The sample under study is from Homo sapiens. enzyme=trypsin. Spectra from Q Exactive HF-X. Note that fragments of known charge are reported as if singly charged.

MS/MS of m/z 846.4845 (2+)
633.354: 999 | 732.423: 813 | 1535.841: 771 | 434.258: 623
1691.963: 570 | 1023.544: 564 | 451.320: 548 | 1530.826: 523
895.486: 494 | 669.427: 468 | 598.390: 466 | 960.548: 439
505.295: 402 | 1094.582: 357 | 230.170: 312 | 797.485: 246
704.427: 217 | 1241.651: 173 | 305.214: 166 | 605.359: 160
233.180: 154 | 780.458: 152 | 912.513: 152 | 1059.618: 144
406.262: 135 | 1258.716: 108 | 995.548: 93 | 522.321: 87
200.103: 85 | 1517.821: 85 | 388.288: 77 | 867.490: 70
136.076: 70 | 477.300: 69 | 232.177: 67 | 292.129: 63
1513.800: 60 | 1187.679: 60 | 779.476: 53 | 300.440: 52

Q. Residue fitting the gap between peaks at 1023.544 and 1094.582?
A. The gap amounts to 71.038; the matching residue is alanine (A) at residue mass 71.037.

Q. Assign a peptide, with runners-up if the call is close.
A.
- (tmtpro)-EAQVYQAFK(tmtpro): 99%

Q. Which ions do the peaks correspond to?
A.
451.320 → y1
598.390 → y2
669.427 → y3
797.485 → y4
960.548 → y5
1059.618 → y6
1187.679 → y7
1258.716 → y8
434.258 → b1
505.295 → b2
633.354 → b3
732.423 → b4
895.486 → b5
1023.544 → b6
1094.582 → b7
1241.651 → b8
779.476 → y4-H2O
780.458 → y4-NH3
406.262 → a1
477.300 → a2
605.359 → a3
704.427 → a4
867.490 → a5
995.548 → a6
1691.963 → prec
200.103 → int AQ
292.129 → int YQ
136.076 → Y immonium
305.214 → whole tag

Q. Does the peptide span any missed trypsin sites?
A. Zero missed sites.

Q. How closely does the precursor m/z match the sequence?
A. Against the calculated m/z of 846.4843, the error is +0.3 ppm.

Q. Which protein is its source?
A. Succinate--CoA ligase [GDP-forming] subunit beta, mitochondrial (SUCLG2, Q96I99), residues 339 to 347.